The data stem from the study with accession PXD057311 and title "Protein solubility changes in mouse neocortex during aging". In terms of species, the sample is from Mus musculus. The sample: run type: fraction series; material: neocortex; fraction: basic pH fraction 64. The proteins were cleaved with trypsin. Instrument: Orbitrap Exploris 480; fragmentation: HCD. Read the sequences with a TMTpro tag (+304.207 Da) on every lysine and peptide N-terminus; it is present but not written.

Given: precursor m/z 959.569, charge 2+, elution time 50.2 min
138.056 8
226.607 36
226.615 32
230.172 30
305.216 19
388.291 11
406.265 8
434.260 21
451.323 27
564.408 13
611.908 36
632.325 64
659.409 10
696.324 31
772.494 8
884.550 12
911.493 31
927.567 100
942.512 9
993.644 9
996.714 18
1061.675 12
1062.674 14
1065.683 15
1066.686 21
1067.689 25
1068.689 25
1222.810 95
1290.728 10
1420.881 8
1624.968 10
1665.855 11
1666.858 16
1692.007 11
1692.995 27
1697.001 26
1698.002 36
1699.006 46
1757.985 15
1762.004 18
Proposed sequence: EM[Oxidation]DPEKLK (almost certain)
Modified residues: oxidation on M2 | Calculated monoisotopic mass: 1917.1063 Da | Share of listed intensity explained: 48% | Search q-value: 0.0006 | Observed mass: 1917.123 Da
Ion assignments:
m/z 305.216: tag ion
m/z 406.265: a1
m/z 434.260: b1
m/z 451.323: y1
m/z 564.408: y2
m/z 611.908: y5^2+
m/z 632.325: b3-CH4SO
m/z 659.409: internal PEK
m/z 696.324: b3
m/z 772.494: internal PEKL
m/z 927.567: prec-CH4SO^2+
m/z 996.714: y3
m/z 1222.810: y5
m/z 1290.728: b6-CH4SO
m/z 1420.881: y7-CH4SO